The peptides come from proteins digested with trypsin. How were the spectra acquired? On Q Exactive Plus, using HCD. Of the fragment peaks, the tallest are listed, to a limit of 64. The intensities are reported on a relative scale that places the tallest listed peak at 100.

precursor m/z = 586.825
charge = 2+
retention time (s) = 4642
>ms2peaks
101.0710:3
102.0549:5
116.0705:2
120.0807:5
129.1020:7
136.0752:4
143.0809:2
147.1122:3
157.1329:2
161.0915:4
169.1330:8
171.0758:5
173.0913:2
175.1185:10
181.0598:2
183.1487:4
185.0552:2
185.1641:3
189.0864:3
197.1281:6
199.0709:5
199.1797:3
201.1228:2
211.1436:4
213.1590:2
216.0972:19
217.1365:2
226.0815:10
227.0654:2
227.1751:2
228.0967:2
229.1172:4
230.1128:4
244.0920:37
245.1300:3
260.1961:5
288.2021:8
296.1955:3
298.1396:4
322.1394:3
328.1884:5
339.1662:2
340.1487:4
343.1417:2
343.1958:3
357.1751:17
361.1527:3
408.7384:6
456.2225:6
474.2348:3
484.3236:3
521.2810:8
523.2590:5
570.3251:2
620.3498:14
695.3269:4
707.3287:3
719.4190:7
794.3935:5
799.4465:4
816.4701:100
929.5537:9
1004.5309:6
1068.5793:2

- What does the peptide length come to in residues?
  10 residues long.

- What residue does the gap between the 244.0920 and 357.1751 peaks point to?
  The distance between the peaks is 113.0831, which fits the residue mass of leucine or isoleucine (L/I), 113.0841.

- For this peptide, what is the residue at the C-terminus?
  Arginine (R).

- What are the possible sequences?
  #1 NELPVVAQFR (confidence 99%)

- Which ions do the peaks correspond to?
  101.0710 [imm Q], 102.0549 [imm E], 120.0807 [imm F], 169.1330 [int. PV-CO], 175.1185 [y1+], 183.1487 [int. LP-CO], 197.1281 [int. PV], 211.1436 [int. LP], 216.0972 [a2+], 226.0815 [b2-H2O+], 227.0654 [b2-NH3+], 244.0920 [b2+], 296.1955 [int. PVV], 339.1662 [b3-H2O+], 340.1487 [b3-NH3+], 357.1751 [b3+], 408.7384 [y7++], 521.2810 [y4+], 620.3498 [y5+], 719.4190 [y6+], 799.4465 [y7-NH3+], 816.4701 [y7+], 929.5537 [y8+]